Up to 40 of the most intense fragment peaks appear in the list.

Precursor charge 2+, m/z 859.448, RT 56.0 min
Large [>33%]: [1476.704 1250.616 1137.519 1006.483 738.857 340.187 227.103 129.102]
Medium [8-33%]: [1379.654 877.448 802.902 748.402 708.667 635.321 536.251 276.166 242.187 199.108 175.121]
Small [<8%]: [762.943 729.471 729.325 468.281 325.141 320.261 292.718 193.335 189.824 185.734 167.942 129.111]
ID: LKPEIMEEIVMETR
ID confidence: 99%
Chemical formula: C74H128N18O24S2; Theoretical neutral mass: 1716.8790 Da
Identified fragments: 175.121 y1, 199.108 internal PE-28, 227.103 internal PE, 242.187 b2, 276.166 y2, 340.187 internal PEI, 468.281 b4, 536.251 y4, 635.321 y5, 738.857 y12^2, 748.402 y6, 802.902 y13^2, 877.448 y7, 1006.483 y8, 1137.519 y9, 1250.616 y10, 1379.654 y11, 1476.704 y12

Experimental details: The sample was taken from Homo sapiens. Note that fragmentation was by HCD.